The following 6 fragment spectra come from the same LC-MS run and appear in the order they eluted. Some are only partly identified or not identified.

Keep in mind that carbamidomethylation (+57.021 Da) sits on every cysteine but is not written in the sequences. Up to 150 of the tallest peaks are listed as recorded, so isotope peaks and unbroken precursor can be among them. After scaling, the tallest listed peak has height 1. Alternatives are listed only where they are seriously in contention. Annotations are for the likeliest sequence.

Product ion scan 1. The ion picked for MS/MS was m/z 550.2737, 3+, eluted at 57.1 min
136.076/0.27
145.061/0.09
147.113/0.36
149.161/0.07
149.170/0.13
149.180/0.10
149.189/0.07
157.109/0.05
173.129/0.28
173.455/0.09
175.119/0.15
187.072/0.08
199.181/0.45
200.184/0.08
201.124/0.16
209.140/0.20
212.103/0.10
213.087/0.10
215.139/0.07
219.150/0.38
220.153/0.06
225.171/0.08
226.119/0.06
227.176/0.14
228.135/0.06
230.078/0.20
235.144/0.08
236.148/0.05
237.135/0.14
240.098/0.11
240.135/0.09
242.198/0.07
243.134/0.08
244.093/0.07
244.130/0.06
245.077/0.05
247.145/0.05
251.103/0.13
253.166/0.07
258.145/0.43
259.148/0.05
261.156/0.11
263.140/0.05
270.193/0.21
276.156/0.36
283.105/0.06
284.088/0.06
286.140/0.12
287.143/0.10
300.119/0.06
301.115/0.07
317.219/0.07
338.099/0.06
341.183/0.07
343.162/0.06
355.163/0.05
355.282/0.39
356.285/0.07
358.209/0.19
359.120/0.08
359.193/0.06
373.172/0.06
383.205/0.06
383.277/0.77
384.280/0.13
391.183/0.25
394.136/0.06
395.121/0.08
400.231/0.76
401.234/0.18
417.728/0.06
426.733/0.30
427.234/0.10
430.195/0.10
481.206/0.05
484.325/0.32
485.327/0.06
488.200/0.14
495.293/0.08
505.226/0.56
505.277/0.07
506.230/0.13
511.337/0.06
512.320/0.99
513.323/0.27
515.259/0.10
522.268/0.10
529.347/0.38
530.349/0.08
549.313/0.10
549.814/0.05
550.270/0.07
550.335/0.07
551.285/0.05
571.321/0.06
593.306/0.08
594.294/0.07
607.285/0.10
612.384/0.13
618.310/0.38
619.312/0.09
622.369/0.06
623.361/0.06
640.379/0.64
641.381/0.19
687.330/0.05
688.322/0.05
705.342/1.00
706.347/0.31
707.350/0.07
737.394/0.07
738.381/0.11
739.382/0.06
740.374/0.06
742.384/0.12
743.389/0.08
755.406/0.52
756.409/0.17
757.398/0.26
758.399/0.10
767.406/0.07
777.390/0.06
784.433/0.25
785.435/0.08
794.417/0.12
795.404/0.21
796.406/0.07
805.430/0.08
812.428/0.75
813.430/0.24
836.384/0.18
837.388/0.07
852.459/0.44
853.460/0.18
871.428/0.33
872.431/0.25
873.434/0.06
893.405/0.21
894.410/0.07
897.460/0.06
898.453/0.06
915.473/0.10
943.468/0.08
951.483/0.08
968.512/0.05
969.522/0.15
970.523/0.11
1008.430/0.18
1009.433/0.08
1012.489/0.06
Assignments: 147.113 (y1+), 276.156 (y2+), 391.183 (y3+), 505.226 (y4+), 618.310 (y5+), 705.342 (y6+), 836.384 (y7+), 893.405 (y8+), 1008.430 (y9+), 270.193 (b2+), 383.277 (b3+), 512.320 (b4+), 640.379 (b5+), 755.406 (b6+), 812.428 (b7+), 943.468 (b8+), 258.145 (y2-H2O+), 373.172 (y3-H2O+), 488.200 (y4-NH3+), 687.330 (y6-H2O+), 688.322 (y6-NH3+), 253.166 (b2-NH3+), 495.293 (b4-NH3+), 622.369 (b5-H2O+), 737.394 (b6-H2O+), 738.381 (b6-NH3+), 794.417 (b7-H2O+), 795.404 (b7-NH3+), 1012.489 (b9-H2O+), 242.198 (a2+), 355.282 (a3+), 484.325 (a4+), 612.384 (a5+), 784.433 (a7+), 915.473 (a8+), 173.129 (int. SL-CO), 199.181 (int. LI-CO), 201.124 (int. SL), 215.139 (int. IE-CO), 227.176 (int. LI), 228.135 (int. LN), 230.078 (int. ND), 243.134 (int. IE), 244.093 (int. QN[Deamidated]), 245.077 (int. DE), 301.115 (int. QN[Deamidated]G), 343.162 (int. LND), 359.120 (int. NDE), 430.195 (int. SLND), 200.184 (int. LI-CO isotope), 259.148 (y2-H2O+ isotope), 356.285 (a3+ isotope), 384.280 (b3+ isotope), 485.327 (a4+ isotope), 506.230 (y4+ isotope), 513.323 (b4+ isotope), 619.312 (y5+ isotope), 641.381 (b5+ isotope), 706.347 (y6+ isotope), 707.350 (y6+ 2nd isotope), 739.382 (b6-NH3+ isotope), 756.409 (b6+ isotope), 785.435 (a7+ isotope), 796.406 (b7-NH3+ isotope), 813.430 (b7+ isotope), 837.388 (y7+ isotope), 894.410 (y8+ isotope), 1009.433 (y9+ isotope)
Suggested sequence: RLIEQN[Deamidated]GMSLNDEK as its M+1 isotope
Reliability: 90%

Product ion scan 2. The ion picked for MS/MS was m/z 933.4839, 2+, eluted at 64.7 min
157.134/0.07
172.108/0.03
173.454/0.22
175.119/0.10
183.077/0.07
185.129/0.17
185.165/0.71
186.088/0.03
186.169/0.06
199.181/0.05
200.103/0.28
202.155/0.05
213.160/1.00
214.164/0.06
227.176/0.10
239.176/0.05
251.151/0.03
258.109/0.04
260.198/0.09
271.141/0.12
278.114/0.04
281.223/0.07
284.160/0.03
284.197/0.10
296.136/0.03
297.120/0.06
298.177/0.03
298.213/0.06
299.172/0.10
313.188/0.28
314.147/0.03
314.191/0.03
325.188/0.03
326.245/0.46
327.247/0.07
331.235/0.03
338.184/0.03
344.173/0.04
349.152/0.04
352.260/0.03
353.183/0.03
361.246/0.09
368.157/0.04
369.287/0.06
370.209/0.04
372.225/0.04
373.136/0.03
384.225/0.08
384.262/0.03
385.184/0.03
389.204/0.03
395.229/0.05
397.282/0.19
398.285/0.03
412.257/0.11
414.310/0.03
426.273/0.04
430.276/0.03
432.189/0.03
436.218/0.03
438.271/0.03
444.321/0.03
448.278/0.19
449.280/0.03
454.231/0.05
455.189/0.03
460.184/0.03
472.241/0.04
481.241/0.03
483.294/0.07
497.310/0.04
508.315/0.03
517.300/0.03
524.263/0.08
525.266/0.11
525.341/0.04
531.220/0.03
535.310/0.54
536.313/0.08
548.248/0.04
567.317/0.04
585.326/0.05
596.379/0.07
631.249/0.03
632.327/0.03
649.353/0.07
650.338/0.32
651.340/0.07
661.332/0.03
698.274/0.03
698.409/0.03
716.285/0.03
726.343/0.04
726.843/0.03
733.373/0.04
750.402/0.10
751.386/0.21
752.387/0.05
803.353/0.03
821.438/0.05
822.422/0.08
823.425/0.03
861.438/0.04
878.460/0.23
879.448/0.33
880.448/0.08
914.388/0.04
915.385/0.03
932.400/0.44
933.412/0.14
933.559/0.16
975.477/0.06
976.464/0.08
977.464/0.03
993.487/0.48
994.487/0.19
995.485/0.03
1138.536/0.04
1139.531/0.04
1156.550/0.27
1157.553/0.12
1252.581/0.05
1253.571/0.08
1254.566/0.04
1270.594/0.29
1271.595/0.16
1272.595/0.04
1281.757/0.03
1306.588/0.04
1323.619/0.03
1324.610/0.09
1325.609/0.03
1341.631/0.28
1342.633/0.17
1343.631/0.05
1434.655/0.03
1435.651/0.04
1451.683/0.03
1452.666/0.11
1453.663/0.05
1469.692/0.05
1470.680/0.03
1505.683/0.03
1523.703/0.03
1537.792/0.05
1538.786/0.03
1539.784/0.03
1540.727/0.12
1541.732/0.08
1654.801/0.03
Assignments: 260.198 (y2+), 361.246 (y3+), 448.278 (y4+), 535.310 (y5+), 650.338 (y6+), 751.386 (y7+), 822.422 (y8+), 879.448 (y9+), 993.487 (y10+), 1156.550 (y11+), 1270.594 (y12+), 1341.631 (y13+), 1469.692 (y14+), 1540.727 (y15+), 213.160 (b2+), 326.245 (b3+), 397.282 (b4+), 525.341 (b5+), 596.379 (b6+), 517.300 (y5-H2O+), 632.327 (y6-H2O+), 733.373 (y7-H2O+), 861.438 (y9-H2O+), 975.477 (y10-H2O+), 976.464 (y10-NH3+), 1138.536 (y11-H2O+), 1139.531 (y11-NH3+), 1252.581 (y12-H2O+), 1253.571 (y12-NH3+), 1323.619 (y13-H2O+), 1324.610 (y13-NH3+), 1451.683 (y14-H2O+), 1452.666 (y14-NH3+), 726.343 (y14-H2O++), 1523.703 (y15-NH3+), 508.315 (b5-NH3+), 185.165 (a2+), 369.287 (a4+), 157.134 (int. IA-CO), 172.108 (int. AQ-CO), 185.129 (int. IA), 186.088 (int. AN), 199.181 (int. II-CO), 200.103 (int. AQ), 227.176 (int. II), 271.141 (int. AQA), 278.114 (int. NY), 298.213 (int. IIA), 313.188 (int. IAQ), 314.147 (int. QAN), 349.152 (int. ANY), 384.225 (int. IAQA), 385.184 (int. AQAN), 389.204 (int. SSTI), 426.273 (int. IIAQ), 186.169 (a2+ isotope), 214.164 (b2+ isotope), 314.191 (int. IAQ isotope), 327.247 (b3+ isotope), 398.285 (b4+ isotope), 449.280 (y4+ isotope), 536.313 (y5+ isotope), 651.340 (y6+ isotope), 726.843 (y14-H2O++ isotope), 752.387 (y7+ isotope), 823.425 (y8+ isotope), 880.448 (y9+ isotope), 977.464 (y10-NH3+ isotope), 994.487 (y10+ isotope), 995.485 (y10+ 2nd isotope), 1157.553 (y11+ isotope), 1254.566 (y12-NH3+ isotope), 1271.595 (y12+ isotope), 1272.595 (y12+ 2nd isotope), 1325.609 (y13-NH3+ isotope), 1342.633 (y13+ isotope), 1343.631 (y13+ 2nd isotope), 1453.663 (y14-NH3+ isotope), 1541.732 (y15+ isotope)
Suggested sequence: VIIAQANYNGATN[Deamidated]SSTIK
Reliability: 85%
Runners-up: VIIAQANYN[Deamidated]GATNSSTIK (15%)

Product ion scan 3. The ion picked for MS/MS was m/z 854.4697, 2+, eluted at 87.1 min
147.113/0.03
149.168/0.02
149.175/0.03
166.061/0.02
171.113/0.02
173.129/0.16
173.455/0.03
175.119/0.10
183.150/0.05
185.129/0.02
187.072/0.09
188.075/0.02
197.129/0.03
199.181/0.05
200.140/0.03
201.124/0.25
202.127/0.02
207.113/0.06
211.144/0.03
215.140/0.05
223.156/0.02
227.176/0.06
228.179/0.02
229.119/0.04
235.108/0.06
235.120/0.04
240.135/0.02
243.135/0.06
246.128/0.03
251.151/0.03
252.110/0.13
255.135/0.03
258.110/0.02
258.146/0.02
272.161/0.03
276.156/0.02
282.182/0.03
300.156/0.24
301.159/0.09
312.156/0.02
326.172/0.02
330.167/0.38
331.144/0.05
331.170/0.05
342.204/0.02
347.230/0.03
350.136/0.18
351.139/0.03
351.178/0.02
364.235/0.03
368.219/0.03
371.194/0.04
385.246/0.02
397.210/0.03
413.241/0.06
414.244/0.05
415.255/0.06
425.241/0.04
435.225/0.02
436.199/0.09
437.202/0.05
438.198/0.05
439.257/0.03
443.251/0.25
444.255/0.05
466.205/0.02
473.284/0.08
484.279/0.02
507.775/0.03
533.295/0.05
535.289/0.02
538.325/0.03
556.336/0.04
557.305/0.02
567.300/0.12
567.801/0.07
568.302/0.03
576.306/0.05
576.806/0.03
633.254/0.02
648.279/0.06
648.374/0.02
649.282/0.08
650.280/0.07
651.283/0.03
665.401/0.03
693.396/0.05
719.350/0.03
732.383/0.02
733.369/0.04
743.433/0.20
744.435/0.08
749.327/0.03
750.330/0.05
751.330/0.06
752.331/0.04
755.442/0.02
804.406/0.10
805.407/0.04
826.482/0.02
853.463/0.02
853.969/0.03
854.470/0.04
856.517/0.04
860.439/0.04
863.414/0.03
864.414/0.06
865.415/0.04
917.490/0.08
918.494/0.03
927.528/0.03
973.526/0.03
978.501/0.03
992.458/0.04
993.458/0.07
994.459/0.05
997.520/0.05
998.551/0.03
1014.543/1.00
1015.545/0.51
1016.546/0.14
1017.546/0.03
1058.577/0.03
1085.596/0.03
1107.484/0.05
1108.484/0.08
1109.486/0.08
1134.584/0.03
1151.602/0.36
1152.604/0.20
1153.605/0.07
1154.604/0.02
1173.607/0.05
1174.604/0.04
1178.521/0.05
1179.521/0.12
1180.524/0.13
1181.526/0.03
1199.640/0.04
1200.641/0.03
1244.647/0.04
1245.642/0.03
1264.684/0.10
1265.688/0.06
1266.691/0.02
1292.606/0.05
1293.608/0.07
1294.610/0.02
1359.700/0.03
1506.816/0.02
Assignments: 175.119 (y1+), 1151.602 (y9+), 576.306 (y9++), 1264.684 (y10+), 1506.816 (y12+), 201.124 (b2+), 330.167 (b3+), 443.251 (b4+), 556.336 (b5+), 1134.584 (y9-NH3+), 567.300 (y9-H2O++), 312.156 (b3-H2O+), 425.241 (b4-H2O+), 538.325 (b5-H2O+), 693.396 (b12-H2O++), 173.129 (a2+), 415.255 (a4+), 853.969 (precursor++), 202.127 (b2+ isotope), 331.170 (b3+ isotope), 444.255 (b4+ isotope), 567.801 (y9-H2O++ isotope), 568.302 (y9-H2O++ 2nd isotope), 576.806 (y9++ isotope), 854.470 (precursor++ isotope), 1152.604 (y9+ isotope), 1153.605 (y9+ 2nd isotope), 1154.604 (y9+ 3rd isotope), 1265.688 (y10+ isotope), 1266.691 (y10+ 2nd isotope)
Suggested sequence: LSELISYLKENIER as its M+1 isotope
Reliability: 50%

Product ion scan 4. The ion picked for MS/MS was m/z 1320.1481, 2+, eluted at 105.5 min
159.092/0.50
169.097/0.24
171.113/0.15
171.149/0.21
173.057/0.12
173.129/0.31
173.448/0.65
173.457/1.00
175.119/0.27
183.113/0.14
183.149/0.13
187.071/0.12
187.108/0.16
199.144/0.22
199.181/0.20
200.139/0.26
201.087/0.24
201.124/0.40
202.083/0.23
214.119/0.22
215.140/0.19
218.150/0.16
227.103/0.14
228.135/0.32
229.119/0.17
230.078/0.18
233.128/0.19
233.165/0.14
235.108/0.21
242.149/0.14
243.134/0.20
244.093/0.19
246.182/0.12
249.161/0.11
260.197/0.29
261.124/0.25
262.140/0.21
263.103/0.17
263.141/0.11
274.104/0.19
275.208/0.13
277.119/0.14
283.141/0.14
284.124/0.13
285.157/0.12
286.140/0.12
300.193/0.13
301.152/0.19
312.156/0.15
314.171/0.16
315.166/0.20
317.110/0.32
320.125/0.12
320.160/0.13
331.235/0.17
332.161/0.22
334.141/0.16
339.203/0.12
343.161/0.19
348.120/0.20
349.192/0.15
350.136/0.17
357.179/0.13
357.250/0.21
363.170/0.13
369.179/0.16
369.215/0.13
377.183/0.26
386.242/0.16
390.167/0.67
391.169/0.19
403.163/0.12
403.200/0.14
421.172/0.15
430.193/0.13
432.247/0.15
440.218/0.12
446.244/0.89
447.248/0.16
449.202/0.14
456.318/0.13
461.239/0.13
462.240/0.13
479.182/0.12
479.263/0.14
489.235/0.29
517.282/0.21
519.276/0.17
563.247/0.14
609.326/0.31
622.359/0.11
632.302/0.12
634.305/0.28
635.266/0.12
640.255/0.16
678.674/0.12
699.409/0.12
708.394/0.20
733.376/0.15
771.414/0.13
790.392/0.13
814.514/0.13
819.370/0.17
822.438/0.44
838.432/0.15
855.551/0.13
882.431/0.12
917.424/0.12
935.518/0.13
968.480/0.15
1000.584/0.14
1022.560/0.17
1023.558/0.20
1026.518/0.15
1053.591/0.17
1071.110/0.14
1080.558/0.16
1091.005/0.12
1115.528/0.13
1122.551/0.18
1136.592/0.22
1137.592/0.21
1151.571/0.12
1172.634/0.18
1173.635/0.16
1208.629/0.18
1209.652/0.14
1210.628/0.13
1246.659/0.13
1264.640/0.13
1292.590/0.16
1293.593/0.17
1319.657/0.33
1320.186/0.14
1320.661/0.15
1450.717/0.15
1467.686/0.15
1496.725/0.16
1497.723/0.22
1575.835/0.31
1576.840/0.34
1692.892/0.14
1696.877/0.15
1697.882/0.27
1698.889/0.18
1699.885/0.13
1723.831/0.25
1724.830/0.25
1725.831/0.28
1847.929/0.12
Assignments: 260.197 (y2+), 331.235 (y3+), 622.359 (y5+), 838.432 (y7+), 1080.558 (y9+), 1696.877 (y14+), 187.108 (b2+), 301.152 (b3+), 169.097 (b2-H2O+), 283.141 (b3-H2O+), 284.124 (b3-NH3+), 1319.657 (precursor++), 1697.882 (y14+ isotope), 1698.889 (y14+ 2nd isotope), 1699.885 (y14+ 3rd isotope)
Suggested sequence: VSNIDSYYPEYVKLESEYQAIK as its M+1 isotope
Reliability: 70%

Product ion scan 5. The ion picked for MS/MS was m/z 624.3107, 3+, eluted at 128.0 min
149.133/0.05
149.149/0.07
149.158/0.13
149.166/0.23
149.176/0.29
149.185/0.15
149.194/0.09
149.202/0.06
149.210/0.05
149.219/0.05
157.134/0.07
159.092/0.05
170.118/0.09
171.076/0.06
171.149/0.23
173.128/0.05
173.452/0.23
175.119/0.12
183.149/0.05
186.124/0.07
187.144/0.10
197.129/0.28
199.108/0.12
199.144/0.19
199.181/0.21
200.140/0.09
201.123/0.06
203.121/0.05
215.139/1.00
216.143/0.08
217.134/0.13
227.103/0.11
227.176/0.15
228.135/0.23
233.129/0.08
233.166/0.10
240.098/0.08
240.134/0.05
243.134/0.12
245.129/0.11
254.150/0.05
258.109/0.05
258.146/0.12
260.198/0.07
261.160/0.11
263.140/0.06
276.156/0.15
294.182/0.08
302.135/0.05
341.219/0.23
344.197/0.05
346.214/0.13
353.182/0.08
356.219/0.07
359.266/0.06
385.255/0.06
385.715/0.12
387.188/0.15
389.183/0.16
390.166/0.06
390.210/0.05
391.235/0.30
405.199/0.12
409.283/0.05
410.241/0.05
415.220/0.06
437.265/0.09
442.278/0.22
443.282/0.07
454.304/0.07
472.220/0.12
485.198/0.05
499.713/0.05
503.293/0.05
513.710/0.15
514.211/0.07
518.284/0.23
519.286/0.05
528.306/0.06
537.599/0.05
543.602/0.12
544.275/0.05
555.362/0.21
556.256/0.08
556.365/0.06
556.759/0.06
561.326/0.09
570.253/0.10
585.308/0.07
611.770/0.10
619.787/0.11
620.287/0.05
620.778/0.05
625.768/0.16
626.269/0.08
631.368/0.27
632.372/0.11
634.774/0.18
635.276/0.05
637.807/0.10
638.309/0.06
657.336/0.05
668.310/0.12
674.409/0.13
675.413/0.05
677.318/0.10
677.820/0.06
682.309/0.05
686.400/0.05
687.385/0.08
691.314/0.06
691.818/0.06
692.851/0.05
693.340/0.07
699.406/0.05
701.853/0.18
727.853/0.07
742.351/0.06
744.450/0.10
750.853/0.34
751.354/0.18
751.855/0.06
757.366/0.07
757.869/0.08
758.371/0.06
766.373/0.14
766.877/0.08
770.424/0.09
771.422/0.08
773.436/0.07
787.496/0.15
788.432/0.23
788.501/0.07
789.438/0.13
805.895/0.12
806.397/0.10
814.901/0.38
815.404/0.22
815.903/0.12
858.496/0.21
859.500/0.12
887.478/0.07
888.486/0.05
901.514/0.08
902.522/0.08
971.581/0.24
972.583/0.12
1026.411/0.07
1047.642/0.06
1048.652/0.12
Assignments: 294.182 (y2+), 391.235 (y3+), 701.853 (y12++), 766.373 (y13++), 814.901 (y14++), 543.602 (y14+++), 243.134 (b2+), 692.851 (y12-H2O++), 693.340 (y12-NH3++), 757.366 (y13-H2O++), 805.895 (y14-H2O++), 215.139 (a2+), 216.143 (a2+ isotope), 757.869 (y13-H2O++ isotope), 758.371 (y13-H2O++ 2nd isotope), 766.877 (y13++ isotope), 806.397 (y14-H2O++ isotope), 815.404 (y14++ isotope), 815.903 (y14++ 2nd isotope)
Suggested sequence: EIPEYLEGIGELVPFK plus a calcium ion in place of two protons (+37.947 Da), site not determined
Reliability: 40%

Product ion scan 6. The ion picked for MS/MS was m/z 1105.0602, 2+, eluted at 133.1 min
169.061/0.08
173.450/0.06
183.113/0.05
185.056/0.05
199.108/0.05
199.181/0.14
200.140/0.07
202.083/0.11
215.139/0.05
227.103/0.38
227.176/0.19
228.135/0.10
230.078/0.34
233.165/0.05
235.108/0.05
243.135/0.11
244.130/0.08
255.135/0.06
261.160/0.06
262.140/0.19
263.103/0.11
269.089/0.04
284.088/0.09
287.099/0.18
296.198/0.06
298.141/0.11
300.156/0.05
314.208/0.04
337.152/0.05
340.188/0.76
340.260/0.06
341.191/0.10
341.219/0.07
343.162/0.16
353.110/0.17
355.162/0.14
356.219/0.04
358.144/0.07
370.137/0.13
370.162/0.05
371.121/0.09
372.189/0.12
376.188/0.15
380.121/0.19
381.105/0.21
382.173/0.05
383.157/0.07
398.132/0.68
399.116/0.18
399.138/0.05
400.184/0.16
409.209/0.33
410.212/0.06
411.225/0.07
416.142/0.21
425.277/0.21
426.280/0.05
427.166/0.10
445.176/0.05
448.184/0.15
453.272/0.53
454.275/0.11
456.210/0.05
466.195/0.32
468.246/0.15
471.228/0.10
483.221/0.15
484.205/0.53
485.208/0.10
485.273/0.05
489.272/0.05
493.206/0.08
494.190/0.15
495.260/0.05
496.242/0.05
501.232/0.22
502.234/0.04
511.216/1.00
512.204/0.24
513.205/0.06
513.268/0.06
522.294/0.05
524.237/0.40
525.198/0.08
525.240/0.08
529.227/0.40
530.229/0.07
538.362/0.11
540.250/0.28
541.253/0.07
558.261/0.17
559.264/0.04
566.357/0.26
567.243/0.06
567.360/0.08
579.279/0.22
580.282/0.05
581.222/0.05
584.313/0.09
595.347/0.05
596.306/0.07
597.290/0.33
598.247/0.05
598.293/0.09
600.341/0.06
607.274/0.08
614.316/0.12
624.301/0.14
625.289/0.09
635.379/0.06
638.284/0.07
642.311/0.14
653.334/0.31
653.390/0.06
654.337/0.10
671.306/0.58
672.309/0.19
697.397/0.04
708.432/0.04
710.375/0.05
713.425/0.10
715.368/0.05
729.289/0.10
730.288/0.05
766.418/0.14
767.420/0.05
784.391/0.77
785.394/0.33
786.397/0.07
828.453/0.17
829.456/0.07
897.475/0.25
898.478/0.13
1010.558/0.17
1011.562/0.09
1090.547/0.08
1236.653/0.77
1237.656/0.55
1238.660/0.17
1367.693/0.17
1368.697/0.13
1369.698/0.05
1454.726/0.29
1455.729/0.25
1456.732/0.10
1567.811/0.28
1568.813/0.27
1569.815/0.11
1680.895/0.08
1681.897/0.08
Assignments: 262.140 (y2+), 409.209 (y3+), 524.237 (y4+), 671.306 (y5+), 784.391 (y6+), 897.475 (y7+), 1010.558 (y8+), 1236.653 (y10+), 1367.693 (y11+), 1454.726 (y12+), 1567.811 (y13+), 1680.895 (y14+), 416.142 (b4+), 529.227 (b5+), 642.311 (b6+), 244.130 (y2-H2O+), 169.061 (b2-H2O+), 284.088 (b3-H2O+), 398.132 (b4-H2O+), 399.116 (b4-NH3+), 511.216 (b5-H2O+), 512.204 (b5-NH3+), 624.301 (b6-H2O+), 625.289 (b6-NH3+), 501.232 (a5+), 614.316 (a6+), 199.108 (int. PE-CO), 199.181 (int. LI-CO), 200.140 (int. NL-CO), 202.083 (int. N[Deamidated]N-CO), 215.139 (int. EL-CO), 227.103 (int. PE), 227.176 (int. LI), 228.135 (int. NL), 230.078 (int. N[Deamidated]N), 233.165 (int. LF-CO), 235.108 (int. FD-CO), 243.135 (int. EL), 261.160 (int. LF), 263.103 (int. FD), 287.099 (int. GN[Deamidated]N), 296.198 (int. ILS-H2O), 314.208 (int. ILS), 340.188 (int. PEL), 340.260 (int. LIL), 341.219 (int. NLI), 343.162 (int. N[Deamidated]NL), 356.219 (int. ELI), 358.144 (int. MPE), 376.188 (int. LFD), 400.184 (int. GN[Deamidated]NL), 445.176 (int. SMPE), 453.272 (int. PELI), 471.228 (int. MPEL), 489.272 (int. ILFD), 525.198 (int. FDFD), 566.357 (int. PELIL), 713.425 (int. PELILF), 341.191 (int. PEL isotope), 399.138 (b4-H2O+ isotope), 410.212 (y3+ isotope), 454.275 (int. PELI isotope), 502.234 (a5+ isotope), 513.205 (b5-NH3+ isotope), 525.240 (y4+ isotope), 530.229 (b5+ isotope), 567.360 (int. PELIL isotope), 672.309 (y5+ isotope), 785.394 (y6+ isotope), 786.397 (y6+ 2nd isotope), 898.478 (y7+ isotope), 1011.562 (y8+ isotope), 1237.656 (y10+ isotope), 1238.660 (y10+ 2nd isotope), 1368.697 (y11+ isotope), 1369.698 (y11+ 2nd isotope), 1455.729 (y12+ isotope), 1456.732 (y12+ 2nd isotope), 1568.813 (y13+ isotope), 1569.815 (y13+ 2nd isotope), 1681.897 (y14+ isotope)
Suggested sequence: EGN[Deamidated]NLILSMPELILFDFDK
Reliability: 85%
Runners-up: EGNN[Deamidated]LILSMPELILFDFDK (10%)

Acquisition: Organism(s): Fusobacterium nucleatum subsp. nucleatum ATCC 23726. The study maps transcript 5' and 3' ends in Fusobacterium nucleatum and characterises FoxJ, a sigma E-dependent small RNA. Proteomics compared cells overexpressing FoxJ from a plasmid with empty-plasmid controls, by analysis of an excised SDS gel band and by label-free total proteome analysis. Recorded for this sample: strain: ATCC 23726; material: cells; genome: NZ_CP028109.1. The digest was prepared with trypsin. These are HCD spectra acquired on Orbitrap Fusion.